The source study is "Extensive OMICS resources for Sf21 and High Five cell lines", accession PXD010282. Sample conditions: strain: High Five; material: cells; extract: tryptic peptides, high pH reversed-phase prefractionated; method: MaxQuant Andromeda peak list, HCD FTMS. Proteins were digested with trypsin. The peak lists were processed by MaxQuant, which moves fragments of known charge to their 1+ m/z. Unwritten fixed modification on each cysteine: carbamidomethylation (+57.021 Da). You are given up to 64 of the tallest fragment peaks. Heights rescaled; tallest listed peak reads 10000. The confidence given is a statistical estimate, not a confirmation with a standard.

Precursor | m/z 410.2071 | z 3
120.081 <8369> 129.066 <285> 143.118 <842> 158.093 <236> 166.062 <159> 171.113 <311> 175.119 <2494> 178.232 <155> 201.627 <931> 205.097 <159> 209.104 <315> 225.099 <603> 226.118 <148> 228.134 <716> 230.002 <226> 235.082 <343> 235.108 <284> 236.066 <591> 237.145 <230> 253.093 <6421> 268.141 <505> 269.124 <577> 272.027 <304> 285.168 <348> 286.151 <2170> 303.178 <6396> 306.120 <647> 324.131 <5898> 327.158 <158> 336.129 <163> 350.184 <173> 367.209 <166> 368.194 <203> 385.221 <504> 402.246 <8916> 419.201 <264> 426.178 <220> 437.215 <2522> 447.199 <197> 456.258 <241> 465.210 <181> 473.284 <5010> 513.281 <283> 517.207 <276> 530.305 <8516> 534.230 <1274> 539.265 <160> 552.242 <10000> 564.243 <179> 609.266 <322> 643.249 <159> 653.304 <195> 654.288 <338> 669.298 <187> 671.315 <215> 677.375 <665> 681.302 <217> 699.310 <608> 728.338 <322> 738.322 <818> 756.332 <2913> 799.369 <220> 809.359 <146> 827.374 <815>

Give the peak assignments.
175.119,y1 +R
303.178,y2 +Q
402.246,y3 +V
201.627,y3 2+
473.284,y4 +A
237.145,y4 2+
530.305,y5 +G
677.375,y6 +F
253.093,b2 +DH
324.131,b3 +A
437.215,b4 +L
552.242,b5 +D
699.310,b6 +F
756.332,b7 +G
827.374,b8 +A
158.093,y1-NH3
285.168,y2-H2O
286.151,y2-NH3
385.221,y3-NH3
456.258,y4-NH3
513.281,y5-NH3
235.082,b2-H2O
306.120,b3-H2O
419.201,b4-H2O
534.230,b5-H2O
681.302,b6-H2O
738.322,b7-H2O
809.359,b8-H2O
225.099,a2
671.315,a6
728.338,a7
799.369,a8
129.066,internal GA
143.118,internal AV-CO
171.113,internal AV
205.097,internal FG
209.104,internal HA
228.134,internal VQ
120.081,immonium F

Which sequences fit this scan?
#1 DHALDFGAVQR (0.99)

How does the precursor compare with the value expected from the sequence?
Calculation gives m/z 410.2072, hence an error of -0.1 ppm.

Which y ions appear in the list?
y1, y2, y3, y4, y5 and y6.